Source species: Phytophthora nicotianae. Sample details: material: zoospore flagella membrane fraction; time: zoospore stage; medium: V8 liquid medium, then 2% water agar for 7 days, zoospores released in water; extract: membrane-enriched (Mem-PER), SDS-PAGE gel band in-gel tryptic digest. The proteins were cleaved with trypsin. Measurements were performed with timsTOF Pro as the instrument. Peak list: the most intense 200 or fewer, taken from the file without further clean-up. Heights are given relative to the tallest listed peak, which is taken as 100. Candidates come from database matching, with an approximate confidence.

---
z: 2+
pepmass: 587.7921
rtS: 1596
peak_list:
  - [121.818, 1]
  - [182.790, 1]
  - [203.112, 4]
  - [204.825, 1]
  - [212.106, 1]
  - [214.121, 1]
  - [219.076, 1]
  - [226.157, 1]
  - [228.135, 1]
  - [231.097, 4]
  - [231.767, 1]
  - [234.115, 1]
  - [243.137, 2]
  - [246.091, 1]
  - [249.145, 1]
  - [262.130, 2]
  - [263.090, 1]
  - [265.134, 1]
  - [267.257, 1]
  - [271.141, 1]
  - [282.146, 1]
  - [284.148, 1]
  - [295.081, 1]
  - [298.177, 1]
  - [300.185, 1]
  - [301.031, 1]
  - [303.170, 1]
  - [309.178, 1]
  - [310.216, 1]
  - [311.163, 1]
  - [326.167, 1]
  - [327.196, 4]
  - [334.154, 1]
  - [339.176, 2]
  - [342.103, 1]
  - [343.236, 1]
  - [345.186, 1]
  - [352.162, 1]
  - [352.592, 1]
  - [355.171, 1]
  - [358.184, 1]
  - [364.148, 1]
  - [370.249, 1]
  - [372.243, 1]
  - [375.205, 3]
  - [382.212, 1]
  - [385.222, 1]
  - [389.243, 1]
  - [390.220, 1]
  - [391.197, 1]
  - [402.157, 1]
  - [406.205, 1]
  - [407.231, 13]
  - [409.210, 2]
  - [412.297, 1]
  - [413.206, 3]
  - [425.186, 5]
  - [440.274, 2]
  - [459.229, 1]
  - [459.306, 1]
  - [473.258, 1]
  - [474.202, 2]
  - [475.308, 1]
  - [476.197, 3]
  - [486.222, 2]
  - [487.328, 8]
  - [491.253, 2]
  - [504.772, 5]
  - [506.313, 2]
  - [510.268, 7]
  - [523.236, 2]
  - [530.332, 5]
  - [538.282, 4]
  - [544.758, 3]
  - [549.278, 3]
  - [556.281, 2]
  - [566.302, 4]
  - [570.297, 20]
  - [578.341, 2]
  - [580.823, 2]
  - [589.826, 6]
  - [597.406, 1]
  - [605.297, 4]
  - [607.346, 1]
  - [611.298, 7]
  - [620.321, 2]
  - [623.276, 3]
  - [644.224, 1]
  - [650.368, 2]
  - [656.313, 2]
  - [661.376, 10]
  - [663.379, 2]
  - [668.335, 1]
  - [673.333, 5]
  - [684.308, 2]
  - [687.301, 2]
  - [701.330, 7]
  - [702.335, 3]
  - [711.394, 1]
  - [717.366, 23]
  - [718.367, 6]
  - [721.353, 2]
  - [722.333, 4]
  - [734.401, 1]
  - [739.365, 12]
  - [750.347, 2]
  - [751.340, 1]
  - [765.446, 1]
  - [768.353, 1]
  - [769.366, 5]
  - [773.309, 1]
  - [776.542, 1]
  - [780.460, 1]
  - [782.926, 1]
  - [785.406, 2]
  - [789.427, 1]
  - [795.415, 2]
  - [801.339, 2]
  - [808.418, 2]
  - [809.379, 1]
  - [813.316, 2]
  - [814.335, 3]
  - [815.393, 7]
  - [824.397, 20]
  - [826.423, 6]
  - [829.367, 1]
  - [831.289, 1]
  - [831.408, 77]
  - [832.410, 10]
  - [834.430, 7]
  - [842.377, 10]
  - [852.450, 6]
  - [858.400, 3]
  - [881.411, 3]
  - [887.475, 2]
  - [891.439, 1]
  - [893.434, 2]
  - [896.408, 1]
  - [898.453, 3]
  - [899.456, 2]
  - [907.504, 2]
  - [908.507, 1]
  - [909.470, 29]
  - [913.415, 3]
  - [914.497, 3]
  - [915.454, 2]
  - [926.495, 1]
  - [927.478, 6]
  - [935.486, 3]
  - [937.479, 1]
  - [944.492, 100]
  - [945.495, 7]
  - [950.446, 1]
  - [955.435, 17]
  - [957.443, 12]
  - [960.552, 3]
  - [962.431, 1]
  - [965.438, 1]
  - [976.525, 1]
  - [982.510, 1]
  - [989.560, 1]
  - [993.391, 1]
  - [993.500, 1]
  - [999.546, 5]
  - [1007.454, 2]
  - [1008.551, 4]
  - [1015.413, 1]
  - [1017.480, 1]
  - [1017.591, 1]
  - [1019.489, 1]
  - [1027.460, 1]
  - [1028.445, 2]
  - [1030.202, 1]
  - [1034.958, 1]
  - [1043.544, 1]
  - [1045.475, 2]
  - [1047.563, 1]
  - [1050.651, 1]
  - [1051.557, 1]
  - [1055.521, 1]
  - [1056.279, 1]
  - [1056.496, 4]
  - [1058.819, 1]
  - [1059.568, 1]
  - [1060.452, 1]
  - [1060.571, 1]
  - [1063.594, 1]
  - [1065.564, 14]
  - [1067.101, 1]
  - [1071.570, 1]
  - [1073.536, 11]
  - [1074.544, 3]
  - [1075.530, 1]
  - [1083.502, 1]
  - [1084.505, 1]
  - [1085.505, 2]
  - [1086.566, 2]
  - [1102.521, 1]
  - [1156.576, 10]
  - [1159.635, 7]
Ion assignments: 226.157 y2-H2O, 228.135 int(IN), 231.097 b2, 243.137 int(EI), 375.205 int(INF), 407.231 y3, 425.186 int(NFY), 474.202 int(FYY), 570.297 y4, 605.297 b5, 717.366 y5, 718.367 y5 13C, 750.347 b6-H2O, 751.340 b6-NH3, 768.353 b6, 831.408 y6, 832.410 y6 13C, 913.415 b7-H2O, 944.492 y7, 945.495 y7 13C, 1055.521 y8-H2O, 1073.536 y8, 1074.544 y8 13C
Possible sequences:
1) TEINFYYPK - 99%
PTMs: none; Formula: C57H79N11O16; Share of listed intensity explained: 41%; Bonds covered: 6 of 8; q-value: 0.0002; Residues the ladder does not order: Y7-K9